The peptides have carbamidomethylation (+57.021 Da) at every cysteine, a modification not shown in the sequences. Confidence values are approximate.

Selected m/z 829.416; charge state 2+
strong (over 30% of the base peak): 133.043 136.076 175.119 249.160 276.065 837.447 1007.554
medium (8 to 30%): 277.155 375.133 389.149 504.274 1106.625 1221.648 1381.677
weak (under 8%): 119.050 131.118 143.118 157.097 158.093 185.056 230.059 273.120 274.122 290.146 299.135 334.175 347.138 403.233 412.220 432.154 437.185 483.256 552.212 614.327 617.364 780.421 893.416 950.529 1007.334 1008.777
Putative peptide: YLCDVGLGYLTLDR
Posterior probability: 99%
Modifications: only the fixed ones
Source protein: UvrABC system protein A (uvrA2, Q0K0W6)
Protein's organism: Cupriavidus necator
Neutral mass: 1656.817 Da
Annotation:
133.04	Imm-C(cam)
136.08	Imm-Y
157.10	internal VG
158.09	y1-17
175.12	y1
249.16	a2
273.12	y2-17
274.12	internal LC
276.07	internal CD
277.16	b2
290.15	y2
334.18	internal LGY
375.13	internal CDV
389.15	internal LCD
403.23	y3
432.15	internal CDVG
437.19	b3
504.27	y4
552.21	b4
617.36	y5
780.42	y6
837.45	y7
950.53	y8
1007.55	y9
1106.63	y10
1221.65	y11
1381.68	y12

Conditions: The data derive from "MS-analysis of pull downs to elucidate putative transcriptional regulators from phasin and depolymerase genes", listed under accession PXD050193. Sample species: Cupriavidus necator H16. Experimental condition: strain: Re2058/pCB113 (derived from H16); material: promoter pull-down eluate from crude protein extract; medium: mineral salts medium with canola oil and urea; treatment: promoter DNA pull-down. Cleavage enzyme: trypsin. Measurements were performed with Q Exactive HF as the instrument. These are deconvoluted peaks, so an ion of higher charge, the precursor included, can appear at its 1+ m/z.